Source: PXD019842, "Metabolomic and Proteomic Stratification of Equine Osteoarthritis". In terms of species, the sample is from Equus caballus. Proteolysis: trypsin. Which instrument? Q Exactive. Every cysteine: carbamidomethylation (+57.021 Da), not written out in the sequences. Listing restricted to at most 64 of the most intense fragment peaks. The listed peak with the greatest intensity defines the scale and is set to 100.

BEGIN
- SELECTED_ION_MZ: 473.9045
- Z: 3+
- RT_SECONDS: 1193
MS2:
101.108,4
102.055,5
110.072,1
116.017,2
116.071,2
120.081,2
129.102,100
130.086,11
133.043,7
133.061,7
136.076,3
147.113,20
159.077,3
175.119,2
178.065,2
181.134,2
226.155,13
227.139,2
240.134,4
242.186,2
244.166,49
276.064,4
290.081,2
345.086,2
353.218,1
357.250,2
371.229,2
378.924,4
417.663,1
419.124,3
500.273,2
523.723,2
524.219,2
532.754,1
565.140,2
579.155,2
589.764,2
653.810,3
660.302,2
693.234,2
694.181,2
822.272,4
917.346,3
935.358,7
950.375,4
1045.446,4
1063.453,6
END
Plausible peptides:
#1 IKDCCEEKIPK, secure, 99%
Modifications: only the fixed ones
Share of listed intensity explained: 81%
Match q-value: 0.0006
Protein: Afamin (AFM, F7B3I5)
Location: 299-309
Organism: Equus caballus
Observed mass: 1418.692 Da
Order taken from the database: D3-E7
Peak annotations:
imm K 101.11
imm E 102.06
y1-H2O 129.10
y1-NH3 130.09
imm C(cam) 133.04
y1 147.11
y2-H2O 226.16
y2-NH3 227.14
b2 242.19
y2 244.17
int EKI-H2O 353.22
y3 357.25
int EKI 371.23
int CEE 419.12
int EEKI 500.27
b8-NH3^2 523.72
int DCCE 565.14
int CCEE 579.16
y9^2 589.76
y10^2 653.81
b7-H2O 917.35
b7 935.36
b8-H2O 1045.45
b8 1063.45